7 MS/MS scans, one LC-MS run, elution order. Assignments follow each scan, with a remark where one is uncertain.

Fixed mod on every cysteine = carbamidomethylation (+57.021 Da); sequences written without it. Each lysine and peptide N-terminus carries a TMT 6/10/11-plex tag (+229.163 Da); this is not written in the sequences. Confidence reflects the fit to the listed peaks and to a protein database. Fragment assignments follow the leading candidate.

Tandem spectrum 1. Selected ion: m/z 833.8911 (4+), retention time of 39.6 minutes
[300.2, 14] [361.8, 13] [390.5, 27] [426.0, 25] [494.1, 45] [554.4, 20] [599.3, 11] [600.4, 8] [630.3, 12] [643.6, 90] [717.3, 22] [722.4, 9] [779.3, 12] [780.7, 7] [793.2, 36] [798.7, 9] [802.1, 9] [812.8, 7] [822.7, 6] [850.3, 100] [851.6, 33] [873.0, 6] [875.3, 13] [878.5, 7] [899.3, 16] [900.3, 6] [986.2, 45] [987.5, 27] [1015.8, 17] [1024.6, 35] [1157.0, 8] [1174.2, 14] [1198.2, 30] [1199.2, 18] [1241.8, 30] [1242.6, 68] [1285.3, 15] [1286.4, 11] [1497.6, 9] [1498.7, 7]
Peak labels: y6 630.3; y7 717.3; y10 986.2; y10 2+ 494.1; y13 1285.3; y13 2+ 643.6; y16 2+ 793.2; y18 2+ 878.5; y20 2+ 1015.8; y23 2+ 1157.0; y25 2+ 1241.8; b4 554.4; b6 722.4; b6 2+ 361.8; b7 779.3; b8 850.3; b8 2+ 426.0; b17 2+ 875.3; b20 2+ 1024.6; b23 2+ 1174.2; y13 isotope 1286.4
Candidate peptides:
#1 GPP[Oxidation]GPAGAP[Oxidation]GPQGFQGNP[Oxidation]GEP[Oxidation]GEP[Oxidation]GVSGPMGP[Oxidation]R: very low, 25%
#2 GP[Oxidation]PGPAGAP[Oxidation]GPQGFQGNP[Oxidation]GEP[Oxidation]GEP[Oxidation]GVSGPM[Oxidation]GPR: very low, 10%
#3 another sequence or form: moderate, 65%
The doubt is over which residue is modified.

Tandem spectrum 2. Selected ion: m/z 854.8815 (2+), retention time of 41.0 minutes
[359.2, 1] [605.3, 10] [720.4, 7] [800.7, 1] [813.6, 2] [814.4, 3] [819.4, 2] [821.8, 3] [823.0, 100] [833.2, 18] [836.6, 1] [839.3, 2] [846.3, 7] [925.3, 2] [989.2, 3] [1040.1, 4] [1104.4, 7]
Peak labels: y8 989.2; y9 1104.4; b1 359.2; b3 605.3; b4 720.4
Candidate peptides:
#1 EMN[Deamidated]DAAM[Oxidation]FYTNR: low, 60%
#2 another sequence or form: low, 40%

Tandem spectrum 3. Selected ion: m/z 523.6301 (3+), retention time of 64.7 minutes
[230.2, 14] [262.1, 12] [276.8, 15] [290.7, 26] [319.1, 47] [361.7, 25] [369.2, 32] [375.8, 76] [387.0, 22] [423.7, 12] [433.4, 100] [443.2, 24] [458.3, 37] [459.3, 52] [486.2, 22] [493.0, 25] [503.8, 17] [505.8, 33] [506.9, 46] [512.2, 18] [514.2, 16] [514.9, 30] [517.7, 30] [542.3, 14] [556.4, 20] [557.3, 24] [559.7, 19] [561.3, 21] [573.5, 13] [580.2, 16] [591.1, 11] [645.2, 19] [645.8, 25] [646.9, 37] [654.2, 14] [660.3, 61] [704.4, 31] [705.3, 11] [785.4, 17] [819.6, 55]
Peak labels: y4 458.3; y5 557.3; y6 704.4; b2 443.2; b3 580.2; b3 2+ 290.7; b4 2+ 319.1; b5 2+ 375.8; b6 2+ 433.4; b7 2+ 506.9; b8 2+ 556.4; prec-H2O 3+ 517.7; y6 isotope 705.3
Candidate peptides:
#1 NVHGIN[Deamidated]FVSPVR: very high, 99%

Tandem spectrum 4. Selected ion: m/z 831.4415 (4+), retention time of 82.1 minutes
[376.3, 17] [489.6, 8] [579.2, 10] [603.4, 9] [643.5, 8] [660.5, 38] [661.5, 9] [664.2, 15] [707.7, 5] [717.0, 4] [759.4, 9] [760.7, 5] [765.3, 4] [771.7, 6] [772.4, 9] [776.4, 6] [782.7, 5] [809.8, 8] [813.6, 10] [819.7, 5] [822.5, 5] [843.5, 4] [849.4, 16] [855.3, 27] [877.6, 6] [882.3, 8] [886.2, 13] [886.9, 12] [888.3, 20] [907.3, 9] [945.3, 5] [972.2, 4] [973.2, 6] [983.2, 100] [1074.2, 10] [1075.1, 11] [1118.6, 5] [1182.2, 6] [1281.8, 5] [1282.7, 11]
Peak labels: y1 376.3; y2 489.6; y3 603.4; y4 660.5; y5 759.4; b6 2+ 579.2; b8 2+ 664.2; b9 2+ 707.7; b10 2+ 772.4; b11 2+ 822.5; b12 2+ 886.9; b18 2+ 1182.2; y4-NH3 643.5; b12-H2O 2+ 877.6; y6-NH3 or b11-H2O 2+ 813.6; y4 isotope 661.5
Candidate peptides:
#1 QKPMNVGLSETQN[Deamidated]GGM[Oxidation]SQEAVGNIK with an M+1 precursor: low, 45%
#2 QKPMN[Deamidated]VGLSETQNGGM[Oxidation]SQEAVGNIK with an M+1 precursor: very low, 25%
#3 Q[Deamidated]KPMNVGLSETQNGGM[Oxidation]SQEAVGNIK with an M+1 precursor: very low, 15%
#4 another sequence or form: very low, 15%

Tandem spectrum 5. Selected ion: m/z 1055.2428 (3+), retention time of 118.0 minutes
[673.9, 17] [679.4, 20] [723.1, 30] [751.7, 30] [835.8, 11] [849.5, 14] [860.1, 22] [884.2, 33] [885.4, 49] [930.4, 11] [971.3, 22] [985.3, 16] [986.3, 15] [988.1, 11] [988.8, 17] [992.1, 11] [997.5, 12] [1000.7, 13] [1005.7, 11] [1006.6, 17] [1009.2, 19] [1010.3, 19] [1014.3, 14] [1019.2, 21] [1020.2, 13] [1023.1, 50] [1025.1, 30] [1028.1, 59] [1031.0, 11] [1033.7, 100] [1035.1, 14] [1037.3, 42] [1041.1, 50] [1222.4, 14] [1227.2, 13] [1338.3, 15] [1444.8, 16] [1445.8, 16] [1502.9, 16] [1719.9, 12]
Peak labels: y13 2+ 860.1; b4 930.4; b8 2+ 673.9; b9 1444.8; b9 2+ 723.1; b10 2+ 751.7; b12 2+ 849.5; b14 2+ 971.3; b15 2+ 1028.1; b5-NH3 1000.7; b15-H2O 2+ 1019.2; b9 isotope 1445.8
Candidate peptides:
#1 TKLESLSQVGPVNENVM[Oxidation]EEDLK with an M+1 precursor: low, 60%
#2 TKLESLSQVGPVN[Deamidated]ENVM[Oxidation]EEDLK: very low, 5%
#3 TKLESLSQVGPVNEN[Deamidated]VM[Oxidation]EEDLK: very low, 5%
#4 another sequence or form: very low, 30%
The 1 Da shift has two readings: isotope or deamidation.

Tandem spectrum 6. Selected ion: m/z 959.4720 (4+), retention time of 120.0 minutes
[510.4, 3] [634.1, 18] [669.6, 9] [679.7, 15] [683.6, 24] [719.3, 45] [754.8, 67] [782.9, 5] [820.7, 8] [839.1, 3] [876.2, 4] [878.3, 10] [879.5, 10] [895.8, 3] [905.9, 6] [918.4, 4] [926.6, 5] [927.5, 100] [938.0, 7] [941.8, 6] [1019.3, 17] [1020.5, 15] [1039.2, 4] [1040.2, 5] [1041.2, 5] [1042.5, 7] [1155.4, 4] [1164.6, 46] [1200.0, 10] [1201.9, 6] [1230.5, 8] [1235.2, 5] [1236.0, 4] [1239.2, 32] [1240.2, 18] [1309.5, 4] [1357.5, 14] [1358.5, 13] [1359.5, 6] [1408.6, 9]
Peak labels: y10 1019.3; y10 2+ 510.4; y13 1357.5; y13 2+ 679.7; y23 2+ 1200.0; y24 2+ 1235.2; b9 2+ 634.1; b10 2+ 683.6; b11 2+ 719.3; b12 2+ 754.8; b15 2+ 895.8; b21 2+ 1239.2; b21-H2O 2+ or b21-NH3 2+ 1230.5; b24 2+ or a11 1408.6; y13 isotope 1358.5
Candidate peptides:
#1 HQQEQEAEGVAAPADPEM[Oxidation]VTLPLQPSSTMGQVGR with an M+1 precursor: very low, 35%
#2 HQQEQEAEGVAAPADP[Oxidation]EMVTLPLQPSSTMGQVGR with an M+1 precursor: very low, 5%
#3 another sequence or form: low, 60%
The doubt is over which residue is modified.

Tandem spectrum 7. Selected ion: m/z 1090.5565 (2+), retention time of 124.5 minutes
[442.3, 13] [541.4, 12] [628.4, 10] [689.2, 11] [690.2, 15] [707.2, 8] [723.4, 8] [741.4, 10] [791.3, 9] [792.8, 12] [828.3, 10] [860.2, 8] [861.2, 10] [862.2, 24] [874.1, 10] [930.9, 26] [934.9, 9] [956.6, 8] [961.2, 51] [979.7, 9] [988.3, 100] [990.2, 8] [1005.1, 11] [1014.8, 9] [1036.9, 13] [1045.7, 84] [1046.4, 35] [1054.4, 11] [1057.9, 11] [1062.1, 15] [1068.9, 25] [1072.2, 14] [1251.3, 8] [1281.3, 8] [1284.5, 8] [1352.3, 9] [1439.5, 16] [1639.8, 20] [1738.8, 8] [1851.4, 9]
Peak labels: y12 1281.3; y13 1352.3; y14 1439.5; y16 1639.8; y17 1738.8; b2 442.3; b3 541.4; b4 628.4; b5 741.4; b6 828.3; b8 956.6; b11 1284.5; b12 2+ 707.2; b16 2+ 930.9; b17 2+ 988.3; b18 2+ 1045.7; b5-H2O 723.4
Candidate peptides:
#1 VLVSLSAGGRDEGNYLDDA: very high, 99%

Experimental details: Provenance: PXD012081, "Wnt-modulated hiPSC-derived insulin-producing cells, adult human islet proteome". Derived from Homo sapiens. Sample details: run type: fraction series; material: hiPSC-derived pancreatic endocrine cells and adult pancreatic islets (mixed in TMT pool); extract: basic pH reversed-phase peptide fraction. Cleavage enzyme: trypsin. Acquired on Orbitrap Fusion with CID. Expect fragment mass errors of up to 0.5 m/z.